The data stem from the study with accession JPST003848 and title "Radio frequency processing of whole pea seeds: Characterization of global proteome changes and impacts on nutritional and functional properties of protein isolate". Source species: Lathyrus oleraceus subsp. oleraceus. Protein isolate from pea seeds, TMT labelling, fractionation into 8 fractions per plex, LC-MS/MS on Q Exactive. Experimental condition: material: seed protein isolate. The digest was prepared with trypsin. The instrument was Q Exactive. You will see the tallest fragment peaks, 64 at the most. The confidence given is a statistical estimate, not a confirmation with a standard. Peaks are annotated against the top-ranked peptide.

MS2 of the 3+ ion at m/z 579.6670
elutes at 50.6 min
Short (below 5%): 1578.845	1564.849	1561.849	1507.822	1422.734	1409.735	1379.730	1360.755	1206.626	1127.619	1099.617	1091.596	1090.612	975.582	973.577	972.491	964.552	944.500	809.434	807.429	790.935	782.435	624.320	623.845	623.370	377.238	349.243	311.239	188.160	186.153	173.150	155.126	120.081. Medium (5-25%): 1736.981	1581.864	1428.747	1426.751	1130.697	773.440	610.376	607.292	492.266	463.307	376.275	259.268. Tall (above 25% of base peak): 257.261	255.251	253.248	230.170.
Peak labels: [(376.28, "y(1) +K(+229.16)"), (463.31, "y(2) +S"), (610.38, "y(3) +F"), (773.44, "y(4) +Y"), (1130.70, "y(5) +K(+229.16)"), (623.37, "y(6) 2+ +D"), (1360.76, "y(7) +D"), (377.24, "b(1) +(+229.16)-F"), (492.27, "b(2) +D"), (607.29, "b(3) +D"), (964.55, "b(4) +K(+229.16)"), (1127.62, "b(5) +Y"), (349.24, "a(1)"), (1099.62, "a(5)"), (1736.98, "precursor"), (120.08, "imm F"), (230.17, "whole tag")]
Sequences that fit: {"(+229.16)-FDDK(+229.16)YFSK(+229.16)": 0.90}
Theoretical neutral mass: 1735.9754 Da
Mass error: +2.2 ppm
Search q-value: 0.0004
Precursor neutral mass: 1735.979 Da